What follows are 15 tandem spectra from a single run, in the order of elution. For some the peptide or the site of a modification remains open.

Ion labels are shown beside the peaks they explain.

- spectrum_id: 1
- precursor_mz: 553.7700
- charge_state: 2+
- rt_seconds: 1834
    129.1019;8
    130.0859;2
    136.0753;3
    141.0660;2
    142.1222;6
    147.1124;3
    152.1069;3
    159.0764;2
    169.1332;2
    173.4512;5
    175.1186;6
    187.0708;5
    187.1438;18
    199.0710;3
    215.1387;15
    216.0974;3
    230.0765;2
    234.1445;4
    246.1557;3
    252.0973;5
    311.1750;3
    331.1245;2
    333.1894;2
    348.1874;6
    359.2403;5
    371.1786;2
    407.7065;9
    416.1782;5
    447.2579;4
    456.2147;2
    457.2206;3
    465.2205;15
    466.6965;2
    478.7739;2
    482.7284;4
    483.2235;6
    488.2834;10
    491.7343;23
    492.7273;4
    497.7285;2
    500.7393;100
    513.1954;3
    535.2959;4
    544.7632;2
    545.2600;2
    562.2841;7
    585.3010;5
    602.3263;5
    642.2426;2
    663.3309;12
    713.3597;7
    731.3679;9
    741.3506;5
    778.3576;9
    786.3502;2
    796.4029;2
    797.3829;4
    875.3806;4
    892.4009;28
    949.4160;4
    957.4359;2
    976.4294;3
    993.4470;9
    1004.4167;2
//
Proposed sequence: no peptide assigned

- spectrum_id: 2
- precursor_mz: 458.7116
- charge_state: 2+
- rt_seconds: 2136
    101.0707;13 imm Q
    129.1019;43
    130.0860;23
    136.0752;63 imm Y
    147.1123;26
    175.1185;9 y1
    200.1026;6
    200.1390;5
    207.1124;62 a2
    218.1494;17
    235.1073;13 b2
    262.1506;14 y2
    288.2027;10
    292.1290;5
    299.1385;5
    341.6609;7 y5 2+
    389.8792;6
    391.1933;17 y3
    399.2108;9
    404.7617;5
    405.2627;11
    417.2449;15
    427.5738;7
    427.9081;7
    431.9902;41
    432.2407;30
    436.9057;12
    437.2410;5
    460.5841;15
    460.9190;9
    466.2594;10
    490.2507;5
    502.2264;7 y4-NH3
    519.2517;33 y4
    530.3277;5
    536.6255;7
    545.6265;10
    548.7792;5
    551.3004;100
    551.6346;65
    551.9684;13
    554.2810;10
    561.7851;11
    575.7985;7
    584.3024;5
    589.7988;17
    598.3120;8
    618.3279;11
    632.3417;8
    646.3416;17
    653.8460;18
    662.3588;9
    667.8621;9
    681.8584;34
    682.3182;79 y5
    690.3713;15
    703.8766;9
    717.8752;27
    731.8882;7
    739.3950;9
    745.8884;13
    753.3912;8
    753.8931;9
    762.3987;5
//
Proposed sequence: AYYQESR, probability 80%; else another sequence or form, probability 20%

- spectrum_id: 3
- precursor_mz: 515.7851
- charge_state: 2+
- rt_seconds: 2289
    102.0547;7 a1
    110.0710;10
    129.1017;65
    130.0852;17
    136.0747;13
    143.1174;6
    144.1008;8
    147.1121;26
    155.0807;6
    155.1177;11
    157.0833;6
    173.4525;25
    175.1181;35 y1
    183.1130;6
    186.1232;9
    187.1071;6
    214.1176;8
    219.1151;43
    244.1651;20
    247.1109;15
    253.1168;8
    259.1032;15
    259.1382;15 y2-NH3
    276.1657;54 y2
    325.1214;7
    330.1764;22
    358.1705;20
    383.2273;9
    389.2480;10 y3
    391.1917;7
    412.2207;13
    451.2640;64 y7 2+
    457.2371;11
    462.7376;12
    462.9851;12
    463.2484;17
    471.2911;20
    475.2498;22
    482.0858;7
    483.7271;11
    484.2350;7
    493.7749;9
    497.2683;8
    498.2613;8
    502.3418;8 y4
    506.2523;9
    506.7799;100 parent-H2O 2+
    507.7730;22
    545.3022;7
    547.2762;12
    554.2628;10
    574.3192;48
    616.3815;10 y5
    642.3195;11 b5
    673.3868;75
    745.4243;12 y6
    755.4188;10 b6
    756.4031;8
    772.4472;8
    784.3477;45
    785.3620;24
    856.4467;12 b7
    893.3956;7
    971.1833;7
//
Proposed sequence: ERENLITR, probability 95%
Modified residues: none; Intensity explained: 30%
Probable second peptide in the scan: GSNVVVSGSPK (2+, m/z 515.78): y1 147.1121, y2 244.1651, b3 259.1032, b4 358.1705, b5 457.2371, y5 475.2498, y6 574.3192, y7 673.3868

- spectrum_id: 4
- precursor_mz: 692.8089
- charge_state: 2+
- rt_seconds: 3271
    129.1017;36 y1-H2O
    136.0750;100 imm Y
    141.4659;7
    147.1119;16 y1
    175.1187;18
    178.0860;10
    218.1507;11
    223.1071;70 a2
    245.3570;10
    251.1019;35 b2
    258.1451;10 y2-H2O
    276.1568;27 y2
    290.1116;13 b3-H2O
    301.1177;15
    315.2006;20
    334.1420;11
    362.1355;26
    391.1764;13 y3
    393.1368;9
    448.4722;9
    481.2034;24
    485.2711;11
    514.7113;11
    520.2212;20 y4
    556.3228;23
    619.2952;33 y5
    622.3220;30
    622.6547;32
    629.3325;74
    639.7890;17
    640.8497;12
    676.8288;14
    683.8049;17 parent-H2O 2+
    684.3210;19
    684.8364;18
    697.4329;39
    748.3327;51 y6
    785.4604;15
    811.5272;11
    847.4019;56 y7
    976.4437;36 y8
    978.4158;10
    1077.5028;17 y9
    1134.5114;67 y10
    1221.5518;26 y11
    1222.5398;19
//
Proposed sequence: YSGTEVEVEDEK, probability 95%
Modified residues: none; Intensity explained: 55%

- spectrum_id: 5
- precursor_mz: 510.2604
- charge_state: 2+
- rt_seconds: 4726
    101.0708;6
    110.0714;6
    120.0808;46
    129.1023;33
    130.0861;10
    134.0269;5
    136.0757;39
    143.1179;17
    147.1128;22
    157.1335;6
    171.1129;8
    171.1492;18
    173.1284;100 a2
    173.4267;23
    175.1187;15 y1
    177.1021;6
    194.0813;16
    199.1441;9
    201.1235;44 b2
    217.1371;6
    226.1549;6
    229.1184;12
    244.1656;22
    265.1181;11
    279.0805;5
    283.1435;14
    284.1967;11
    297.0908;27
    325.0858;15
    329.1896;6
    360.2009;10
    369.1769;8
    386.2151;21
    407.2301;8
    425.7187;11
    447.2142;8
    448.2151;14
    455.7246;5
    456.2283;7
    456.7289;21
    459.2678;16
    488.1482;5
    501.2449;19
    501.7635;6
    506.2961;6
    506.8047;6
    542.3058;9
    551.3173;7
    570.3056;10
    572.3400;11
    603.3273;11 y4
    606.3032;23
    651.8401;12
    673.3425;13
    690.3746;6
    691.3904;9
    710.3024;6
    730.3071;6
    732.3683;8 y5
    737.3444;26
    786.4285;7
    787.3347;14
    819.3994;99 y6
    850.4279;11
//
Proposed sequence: TVSEEWLR, probability 65%; else another sequence or form, probability 35%

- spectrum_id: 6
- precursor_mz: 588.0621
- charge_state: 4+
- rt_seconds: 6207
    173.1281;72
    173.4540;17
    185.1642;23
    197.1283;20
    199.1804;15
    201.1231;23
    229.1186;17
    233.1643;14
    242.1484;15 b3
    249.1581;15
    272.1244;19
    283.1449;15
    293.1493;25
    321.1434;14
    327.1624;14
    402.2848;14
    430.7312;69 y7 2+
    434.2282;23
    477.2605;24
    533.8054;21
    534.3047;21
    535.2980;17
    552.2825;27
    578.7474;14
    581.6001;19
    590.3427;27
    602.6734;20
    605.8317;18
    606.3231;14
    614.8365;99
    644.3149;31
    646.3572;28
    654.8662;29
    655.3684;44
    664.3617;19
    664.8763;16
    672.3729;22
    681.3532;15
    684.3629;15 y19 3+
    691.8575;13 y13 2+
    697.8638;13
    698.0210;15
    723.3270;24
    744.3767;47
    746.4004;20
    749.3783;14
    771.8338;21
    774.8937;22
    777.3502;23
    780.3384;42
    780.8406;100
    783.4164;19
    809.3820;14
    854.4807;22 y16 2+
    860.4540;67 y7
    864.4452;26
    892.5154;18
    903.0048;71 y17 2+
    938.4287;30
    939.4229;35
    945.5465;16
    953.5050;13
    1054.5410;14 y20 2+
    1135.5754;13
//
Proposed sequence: AAVGDMPLVLHGGTGIPEDMIKK, probability 85%; else another sequence or form, probability 15%
Modified residues: none; Intensity explained: 17%

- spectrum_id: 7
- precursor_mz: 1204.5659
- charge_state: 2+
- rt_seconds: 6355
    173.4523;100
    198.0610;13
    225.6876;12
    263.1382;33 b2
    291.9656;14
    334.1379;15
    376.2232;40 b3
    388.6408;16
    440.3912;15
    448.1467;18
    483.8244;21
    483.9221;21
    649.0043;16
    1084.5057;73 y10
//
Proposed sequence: VYIVSTQDTDTTPFDTGAYASR, probability 60%; else another sequence or form, probability 40%

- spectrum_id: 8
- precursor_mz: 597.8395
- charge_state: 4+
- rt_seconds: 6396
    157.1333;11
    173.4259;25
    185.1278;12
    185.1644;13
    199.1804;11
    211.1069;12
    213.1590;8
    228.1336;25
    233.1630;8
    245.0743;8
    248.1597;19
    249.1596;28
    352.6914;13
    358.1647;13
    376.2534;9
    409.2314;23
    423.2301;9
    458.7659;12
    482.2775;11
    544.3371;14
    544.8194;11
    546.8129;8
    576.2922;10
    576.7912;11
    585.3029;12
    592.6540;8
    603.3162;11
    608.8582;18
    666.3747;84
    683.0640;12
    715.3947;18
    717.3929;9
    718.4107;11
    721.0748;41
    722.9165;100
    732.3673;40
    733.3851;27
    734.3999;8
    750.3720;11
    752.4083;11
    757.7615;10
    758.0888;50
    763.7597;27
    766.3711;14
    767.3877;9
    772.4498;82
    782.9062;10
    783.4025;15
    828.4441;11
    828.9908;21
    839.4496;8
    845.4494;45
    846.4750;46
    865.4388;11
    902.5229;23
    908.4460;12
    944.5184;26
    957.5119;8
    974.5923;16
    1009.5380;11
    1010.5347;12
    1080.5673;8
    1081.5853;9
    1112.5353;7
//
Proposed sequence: unknown

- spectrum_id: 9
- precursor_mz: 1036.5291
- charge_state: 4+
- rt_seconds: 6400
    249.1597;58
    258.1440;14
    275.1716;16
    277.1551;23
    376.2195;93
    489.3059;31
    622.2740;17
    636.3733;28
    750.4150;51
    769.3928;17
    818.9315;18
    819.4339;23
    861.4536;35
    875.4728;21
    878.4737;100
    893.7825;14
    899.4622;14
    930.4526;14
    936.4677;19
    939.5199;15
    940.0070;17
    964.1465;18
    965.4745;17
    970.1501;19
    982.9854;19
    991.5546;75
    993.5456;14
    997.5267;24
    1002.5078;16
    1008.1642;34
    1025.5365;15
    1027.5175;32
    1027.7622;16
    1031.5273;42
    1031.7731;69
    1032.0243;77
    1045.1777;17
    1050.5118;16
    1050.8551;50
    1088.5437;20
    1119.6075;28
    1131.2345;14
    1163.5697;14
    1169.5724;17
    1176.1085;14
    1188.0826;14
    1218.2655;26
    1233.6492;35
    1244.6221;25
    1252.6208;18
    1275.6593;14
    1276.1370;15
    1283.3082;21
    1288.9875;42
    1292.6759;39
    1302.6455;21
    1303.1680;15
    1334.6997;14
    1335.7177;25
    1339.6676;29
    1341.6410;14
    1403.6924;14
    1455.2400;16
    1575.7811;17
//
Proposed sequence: unknown

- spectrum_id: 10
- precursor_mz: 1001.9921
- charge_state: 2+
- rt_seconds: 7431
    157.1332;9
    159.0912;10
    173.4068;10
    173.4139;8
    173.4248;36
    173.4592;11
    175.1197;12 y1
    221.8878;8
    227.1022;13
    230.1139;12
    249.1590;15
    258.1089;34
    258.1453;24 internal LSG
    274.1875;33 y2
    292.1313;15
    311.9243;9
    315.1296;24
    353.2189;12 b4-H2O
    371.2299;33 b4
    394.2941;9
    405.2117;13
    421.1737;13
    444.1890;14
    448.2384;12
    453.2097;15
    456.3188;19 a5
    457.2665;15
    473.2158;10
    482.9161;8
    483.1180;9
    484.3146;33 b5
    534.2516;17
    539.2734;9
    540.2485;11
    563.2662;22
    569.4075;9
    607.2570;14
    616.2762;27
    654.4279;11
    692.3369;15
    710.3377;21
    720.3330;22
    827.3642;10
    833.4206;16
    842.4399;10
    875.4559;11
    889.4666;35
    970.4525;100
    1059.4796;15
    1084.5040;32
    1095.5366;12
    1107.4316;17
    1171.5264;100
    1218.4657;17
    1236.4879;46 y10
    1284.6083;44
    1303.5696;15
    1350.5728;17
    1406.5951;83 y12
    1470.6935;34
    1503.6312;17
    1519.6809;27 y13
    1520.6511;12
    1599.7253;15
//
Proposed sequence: LLSGLLGLEDDEEETDVR, probability 90%
Modified residues: none; Intensity explained: 24%
Probable second peptide in the scan: IYQEWLSNPYFDEATK (2+, m/z 1002.47): b3 405.2117, y4 448.2384, y5 563.2662, y6 710.3377, b5 720.3330, b6 833.4206, y8 970.4525, y9 1084.5040, y10 1171.5264, y11 1284.6083, y12 1470.6935

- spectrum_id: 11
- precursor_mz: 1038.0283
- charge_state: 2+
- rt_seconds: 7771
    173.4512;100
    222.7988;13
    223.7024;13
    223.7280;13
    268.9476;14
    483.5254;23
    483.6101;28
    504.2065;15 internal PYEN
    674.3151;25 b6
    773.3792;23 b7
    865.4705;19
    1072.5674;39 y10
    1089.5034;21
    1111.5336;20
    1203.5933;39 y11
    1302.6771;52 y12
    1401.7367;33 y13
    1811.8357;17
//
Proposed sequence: APYENVVVMGLVLDENGQK, probability 60%; else another sequence or form, probability 40%

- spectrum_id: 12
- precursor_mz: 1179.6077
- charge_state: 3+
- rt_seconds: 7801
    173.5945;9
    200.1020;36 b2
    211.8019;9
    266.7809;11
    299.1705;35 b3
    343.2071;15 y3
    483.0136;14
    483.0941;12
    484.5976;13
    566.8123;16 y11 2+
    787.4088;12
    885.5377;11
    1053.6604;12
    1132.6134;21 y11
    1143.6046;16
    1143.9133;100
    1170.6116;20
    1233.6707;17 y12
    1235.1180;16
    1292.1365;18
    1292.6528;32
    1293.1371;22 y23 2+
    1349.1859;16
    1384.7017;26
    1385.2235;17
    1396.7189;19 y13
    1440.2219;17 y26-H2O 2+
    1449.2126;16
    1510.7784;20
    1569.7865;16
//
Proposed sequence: AQVVNQKAIDEM[Oxidation]QDQITIVYTPLHGTGNIPAR, probability 90%
Modified residues: oxidation on M12; Intensity explained: 32%

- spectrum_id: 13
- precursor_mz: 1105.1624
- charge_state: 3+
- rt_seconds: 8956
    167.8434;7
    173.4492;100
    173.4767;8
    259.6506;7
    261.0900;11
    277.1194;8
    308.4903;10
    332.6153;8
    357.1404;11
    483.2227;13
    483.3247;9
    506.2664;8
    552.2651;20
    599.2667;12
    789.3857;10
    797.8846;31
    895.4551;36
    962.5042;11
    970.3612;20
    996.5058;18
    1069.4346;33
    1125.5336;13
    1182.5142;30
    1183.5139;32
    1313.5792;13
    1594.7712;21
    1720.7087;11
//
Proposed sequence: unassigned

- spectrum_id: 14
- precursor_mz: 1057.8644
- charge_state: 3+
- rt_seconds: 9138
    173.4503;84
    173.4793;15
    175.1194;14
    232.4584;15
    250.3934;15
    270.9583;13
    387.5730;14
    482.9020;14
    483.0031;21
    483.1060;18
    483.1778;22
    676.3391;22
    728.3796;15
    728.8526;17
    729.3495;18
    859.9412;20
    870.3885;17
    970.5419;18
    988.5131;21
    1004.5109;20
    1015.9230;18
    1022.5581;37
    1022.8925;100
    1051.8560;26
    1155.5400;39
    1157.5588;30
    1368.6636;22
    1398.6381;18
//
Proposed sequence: no confident match

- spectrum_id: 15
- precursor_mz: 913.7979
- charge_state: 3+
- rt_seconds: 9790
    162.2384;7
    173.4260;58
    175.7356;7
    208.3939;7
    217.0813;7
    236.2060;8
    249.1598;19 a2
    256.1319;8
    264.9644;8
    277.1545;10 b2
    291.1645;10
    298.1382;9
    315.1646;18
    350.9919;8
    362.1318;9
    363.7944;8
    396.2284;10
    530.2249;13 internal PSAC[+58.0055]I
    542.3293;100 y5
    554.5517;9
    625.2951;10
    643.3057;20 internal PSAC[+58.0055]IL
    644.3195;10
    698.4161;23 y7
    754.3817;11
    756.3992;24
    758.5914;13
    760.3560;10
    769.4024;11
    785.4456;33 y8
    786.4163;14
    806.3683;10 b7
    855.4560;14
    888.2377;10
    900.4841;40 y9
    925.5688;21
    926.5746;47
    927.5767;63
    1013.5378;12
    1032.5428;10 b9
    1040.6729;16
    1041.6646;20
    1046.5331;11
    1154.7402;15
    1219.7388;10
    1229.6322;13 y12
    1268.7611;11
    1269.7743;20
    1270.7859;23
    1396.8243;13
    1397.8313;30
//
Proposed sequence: LYPSAC[+58.0055]ILLVDTYDTLDSGVPNAIK, probability 90%

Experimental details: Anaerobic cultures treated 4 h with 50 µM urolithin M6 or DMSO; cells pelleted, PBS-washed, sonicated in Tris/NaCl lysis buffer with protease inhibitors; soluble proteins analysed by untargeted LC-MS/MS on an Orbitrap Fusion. Sample conditions: material: cell lysate; treatment: vehicle (DMSO); time: 4 h. enzyme=trypsin. Data were collected on Orbitrap Fusion.